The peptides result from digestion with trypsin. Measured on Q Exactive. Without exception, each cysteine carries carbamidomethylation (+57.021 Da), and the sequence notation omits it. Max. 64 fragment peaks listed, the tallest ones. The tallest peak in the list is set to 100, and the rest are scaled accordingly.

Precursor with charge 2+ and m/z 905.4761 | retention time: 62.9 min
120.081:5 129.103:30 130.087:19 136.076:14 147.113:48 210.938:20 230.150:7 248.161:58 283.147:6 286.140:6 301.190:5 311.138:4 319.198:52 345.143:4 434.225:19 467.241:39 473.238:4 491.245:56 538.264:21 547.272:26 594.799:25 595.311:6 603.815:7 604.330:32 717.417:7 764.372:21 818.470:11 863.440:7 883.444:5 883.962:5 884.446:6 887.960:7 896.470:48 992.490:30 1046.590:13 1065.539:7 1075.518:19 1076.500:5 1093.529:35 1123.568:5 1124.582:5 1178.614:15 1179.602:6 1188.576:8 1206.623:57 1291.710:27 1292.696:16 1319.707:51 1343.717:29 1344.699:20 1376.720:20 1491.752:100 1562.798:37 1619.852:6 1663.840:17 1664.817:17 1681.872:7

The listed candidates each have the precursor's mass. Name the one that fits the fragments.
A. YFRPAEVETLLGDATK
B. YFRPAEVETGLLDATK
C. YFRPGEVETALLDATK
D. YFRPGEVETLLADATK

The peptide is YFRPAEVETLLGDATK (A).

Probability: 0.99
Fragment matches: 147.113 = y1, 248.161 = y2, 319.198 = y3, 434.225 = y4, 491.245 = y5, 604.330 = y6, 717.417 = y7, 818.470 = y8, 1046.590 = y10, 1343.717 = y13, 311.138 = b2, 467.241 = b3, 764.372 = b6, 863.440 = b7, 992.490 = b8, 1093.529 = b9, 547.272 = b9 2+, 1206.623 = b10, 603.815 = b10 2+, 1319.707 = b11, 1376.720 = b12, 1491.752 = b13, 1562.798 = b14, 1663.840 = b15, 129.103 = y1-H2O, 130.087 = y1-NH3, 230.150 = y2-H2O, 301.190 = y3-H2O, 473.238 = y5-H2O, 1075.518 = b9-H2O, 1076.500 = b9-NH3, 538.264 = b9-H2O 2+, 594.799 = b10-H2O 2+, 283.147 = a2, 1065.539 = a9, 1291.710 = a11, 896.470 = prec-H2O 2+, 286.140 = int(LGD), 345.143 = int(GDAT), 120.081 = immonium F, 136.076 = immonium Y